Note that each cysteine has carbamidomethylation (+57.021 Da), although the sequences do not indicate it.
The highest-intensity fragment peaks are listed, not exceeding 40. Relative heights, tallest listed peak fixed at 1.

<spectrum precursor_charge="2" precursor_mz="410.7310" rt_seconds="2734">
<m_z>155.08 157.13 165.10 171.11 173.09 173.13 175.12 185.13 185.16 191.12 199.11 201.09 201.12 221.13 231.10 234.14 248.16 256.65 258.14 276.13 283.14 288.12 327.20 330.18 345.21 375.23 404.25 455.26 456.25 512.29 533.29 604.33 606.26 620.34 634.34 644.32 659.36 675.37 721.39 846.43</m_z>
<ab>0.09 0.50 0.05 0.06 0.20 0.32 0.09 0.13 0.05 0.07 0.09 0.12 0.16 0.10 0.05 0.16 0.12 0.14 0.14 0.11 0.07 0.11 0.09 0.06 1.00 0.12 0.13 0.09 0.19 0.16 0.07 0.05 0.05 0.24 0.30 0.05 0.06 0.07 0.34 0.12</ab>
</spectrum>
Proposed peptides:
#1 VTFQPTK	very high, 98%
PTMs: none
Chemical formula: C38H61N9O11
Calculated monoisotopic mass: 819.4491 Da
Matched intensity: 47%
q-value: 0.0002
From protein: Lipoprotein, putative (SPO0304, Q5LX94)
Residues: 160-166
Protein's organism: Ruegeria pomeroyi
Neutral mass: 819.447 Da
Order not shown by the fragments: F3-Q4, T6-K7
Annotation:
345.21  y3
721.39  y6
173.13  a2
620.34  y5
456.25  y4-NH3
201.12  b2
248.16  y2
276.13  internal FQ
455.26  y4-H2O
327.20  y3-H2O
199.11  internal PT
330.18  b3-H2O
171.11  internal PT-CO

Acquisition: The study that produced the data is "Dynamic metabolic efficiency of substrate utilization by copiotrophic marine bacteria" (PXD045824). The study's record names Alteromonas macleodii and Ruegeria pomeroyi DSS-3. Recorded for this sample: strain: DSS-3; material: cells; medium: acetate. Digestion enzyme: trypsin. These spectra were measured on Orbitrap Fusion.